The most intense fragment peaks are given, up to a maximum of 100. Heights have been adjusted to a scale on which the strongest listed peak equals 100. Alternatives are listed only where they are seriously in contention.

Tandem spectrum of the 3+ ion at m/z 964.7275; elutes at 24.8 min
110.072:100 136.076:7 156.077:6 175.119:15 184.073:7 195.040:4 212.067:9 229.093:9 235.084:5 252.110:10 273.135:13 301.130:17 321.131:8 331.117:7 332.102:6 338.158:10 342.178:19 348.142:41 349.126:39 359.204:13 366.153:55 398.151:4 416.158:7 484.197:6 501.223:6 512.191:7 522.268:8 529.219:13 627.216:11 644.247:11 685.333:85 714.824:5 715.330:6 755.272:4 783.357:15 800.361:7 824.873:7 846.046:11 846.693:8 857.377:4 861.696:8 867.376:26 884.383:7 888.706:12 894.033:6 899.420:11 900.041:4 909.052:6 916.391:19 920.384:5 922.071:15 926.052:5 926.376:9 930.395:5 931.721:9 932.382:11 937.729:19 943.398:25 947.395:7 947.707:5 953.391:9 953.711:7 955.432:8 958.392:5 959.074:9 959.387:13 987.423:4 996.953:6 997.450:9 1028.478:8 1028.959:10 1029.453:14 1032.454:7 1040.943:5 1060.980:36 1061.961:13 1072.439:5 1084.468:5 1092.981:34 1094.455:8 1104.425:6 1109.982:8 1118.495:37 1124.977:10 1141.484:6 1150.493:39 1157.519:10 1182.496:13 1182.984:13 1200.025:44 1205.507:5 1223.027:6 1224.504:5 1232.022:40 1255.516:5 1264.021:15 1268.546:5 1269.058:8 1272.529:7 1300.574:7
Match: NNHYDGAM[Oxidation]NFM[Oxidation]HRDEEVDYYPSR (very high)
PTMs: oxidation on M8 and oxidation on M11
Calculated mass: 2891.1664 Da
Precursor error: -2.0 ppm
Matched intensity: 59%
Cleavages seen: 17 of 22
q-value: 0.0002
Measured neutral mass: 2891.161 Da
Order not shown by the fragments: G6-M8, F10-M11, P21-S22
Peak annotations:
* 175.119 = y_1
* 359.204 = y_3
* 522.268 = y_4
* 685.333 = y_5
* 800.361 = y_6
* 899.420 = y_7
* 1028.478 = y_8
* 1157.519 = y_9
* 1272.529 = y_10
* 714.824 = y_11^2
* 783.357 = y_12^2
* 930.395 = y_14^2
* 987.423 = y_15^2
* 1124.977 = y_18^2
* 1182.496 = y_19^2
* 1264.021 = y_20^2
* 888.706 = y_21^3
* 229.093 = b_2
* 366.153 = b_3
* 529.219 = b_4
* 644.247 = b_5
* 1104.425 = b_18^2
* 342.178 = y_3-NH3
* 1255.516 = y_10-NH3
* 955.432 = y_15-CH4SO^2
* 1092.981 = y_18-CH4SO^2
* 1150.493 = y_19-CH4SO^2
* 1232.022 = y_20-CH4SO^2
* 212.067 = b_2-NH3
* 348.142 = b_3-H2O
* 349.126 = b_3-NH3
* 512.191 = b_4-NH3
* 627.216 = b_5-NH3
* 755.272 = b_7-NH3
* 338.158 = a_3
* 501.223 = a_4
* 943.398 = precursor-CH4SO^3
* 252.110 = internal NH
* 273.135 = internal HY-CO
* 301.130 = internal HY
* 416.158 = internal HYD
* 110.072 = imm. H
* 136.076 = imm. Y
* 715.330 = y_11^2 M+1

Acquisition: Material from Triticum aestivum was analysed. Sample details: material: protoplasts; genotype: transient expression of TaSGT1-GFP; treatment: bait TaSGT1-GFP; time: 16 h after transfection; extract: immunoprecipitation eluate. The protease here was trypsin. Fragment ions were generated by HCD.